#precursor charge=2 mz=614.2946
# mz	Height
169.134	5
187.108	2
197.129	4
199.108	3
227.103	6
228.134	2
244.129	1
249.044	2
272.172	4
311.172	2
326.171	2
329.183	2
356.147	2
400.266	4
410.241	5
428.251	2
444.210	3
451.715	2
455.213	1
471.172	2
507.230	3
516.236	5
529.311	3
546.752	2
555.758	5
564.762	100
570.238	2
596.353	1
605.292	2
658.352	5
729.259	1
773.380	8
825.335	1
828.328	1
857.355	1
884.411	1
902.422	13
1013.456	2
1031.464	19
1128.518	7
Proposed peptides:
1) VPEEDEEKPR: secure
PTMs: none | Bond coverage: 8 of 9 | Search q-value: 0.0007 | Measured neutral mass: 1226.575 Da | Specificity: one end was not made by the enzyme | Stretches of unproven order: P9-R10
Matched peaks: 169.13 is a2; 197.13 is b2; 199.11 is internal-PE-CO; 227.10 is internal-PE; 272.17 is y2; 326.17 is b3; 356.15 is internal-PEE; 400.27 is y3; 451.72 is y7²⁺; 455.21 is b4; 471.17 is internal-PEED; 507.23 is y8-H2O²⁺; 516.24 is y8²⁺; 529.31 is y4; 555.76 is y9-H2O²⁺; 564.76 is y9²⁺; 570.24 is b5; 605.29 is p-H2O²⁺; 658.35 is y5; 729.26 is internal-PEEDEE; 773.38 is y6; 828.33 is b7; 884.41 is y7-H2O; 902.42 is y7; 1013.46 is y8-H2O; 1031.46 is y8; 1128.52 is y9

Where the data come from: Mid-exponential cells pelleted, sonicated, reduced (DTT), urea-denatured, acrylamide-alkylated, protein aggregation capture on magnetic beads, on-bead trypsin digestion, C8 cleanup; label-free nLC-MS/MS on Orbitrap Exploris 480. Digestion of the proteins employed trypsin. The fragmentation method was HCD, and the measurements were made on Orbitrap Exploris 480.